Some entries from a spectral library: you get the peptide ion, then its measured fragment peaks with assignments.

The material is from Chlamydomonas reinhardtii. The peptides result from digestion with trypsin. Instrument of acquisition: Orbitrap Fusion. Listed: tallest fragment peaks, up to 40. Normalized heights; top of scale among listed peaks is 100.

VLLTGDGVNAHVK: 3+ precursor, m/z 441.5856
[
{120.081, 22}
{129.102, 6} (y1-H2O)
{175.119, 8}
{185.165, 39} (a2)
{187.144, 8}
{199.180, 8}
{213.159, 14} (b2)
{215.139, 10}
{249.123, 9}
{323.145, 7}
{341.170, 6}
{373.697, 31}
{379.697, 17}
{380.690, 7}
{383.240, 8} (y3)
{388.702, 43}
{389.193, 11}
{394.707, 8}
{395.710, 16}
{401.200, 7}
{401.711, 32}
{403.713, 10}
{404.215, 11}
{409.713, 33}
{410.715, 100}
{411.708, 13} (y8-NH3++)
{417.222, 7}
{418.718, 64}
{422.721, 6}
{423.223, 6}
{425.726, 18}
{431.726, 51}
{499.256, 12} (y10++)
{568.320, 20} (y5)
{607.319, 15}
{724.410, 14} (y7)
{736.363, 8}
{842.507, 7}
{896.457, 20} (y9)
{997.508, 8} (y10)
]
Posterior probability: 0.99

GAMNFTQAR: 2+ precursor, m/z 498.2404
[
{104.053, 18} (Imm-M)
{110.071, 20}
{129.102, 33}
{136.076, 39}
{147.113, 26}
{149.617, 16}
{175.119, 31} (y1)
{183.113, 22}
{207.112, 16}
{246.091, 24} (MN internal)
{246.156, 20} (y2)
{249.582, 16}
{301.951, 17}
{303.508, 16}
{310.715, 16}
{341.218, 45}
{370.685, 16}
{374.215, 42} (y3)
{475.261, 91} (y4)
{496.208, 17}
{503.650, 18}
{504.800, 18}
{506.971, 16}
{516.985, 16}
{567.630, 16}
{588.912, 16}
{594.323, 16}
{604.319, 27} (y5-H2O)
{622.330, 84} (y5)
{651.831, 16}
{658.509, 16}
{736.374, 100} (y6)
{744.387, 16}
{762.842, 16}
{805.197, 18}
{833.305, 21}
{867.414, 23} (y7)
{882.265, 16}
{889.358, 16}
{949.669, 16}
]
Posterior probability: 0.99

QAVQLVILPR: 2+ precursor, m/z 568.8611
[
{150.787, 10}
{150.794, 9}
{154.097, 11}
{155.081, 12}
{172.108, 15} (a2)
{173.485, 18}
{175.119, 8} (y1)
{182.092, 21} (b2-H2O)
{200.103, 15} (b2)
{228.134, 25} (VQ internal)
{255.145, 11} (y2-NH3)
{272.171, 26} (y2)
{282.144, 17} (b3-NH3)
{299.171, 35} (b3)
{341.218, 8} (VQL internal)
{351.507, 8}
{382.208, 9}
{385.255, 32} (y3)
{386.852, 9}
{410.203, 33} (b4-NH3)
{410.773, 12}
{451.026, 8}
{475.231, 8}
{498.339, 64} (y4)
{523.287, 25} (b5-NH3)
{548.941, 8}
{559.855, 100} (prec-H2O++)
{583.403, 8}
{597.408, 67} (y5)
{710.491, 70} (y6)
{821.521, 9} (y7-NH3)
{838.550, 60} (y7)
{892.455, 11}
{908.529, 9}
{914.265, 8}
{937.617, 42} (y8)
{1035.852, 9}
{1067.114, 8}
{1085.436, 8}
{1135.968, 9}
]
Posterior probability: 0.99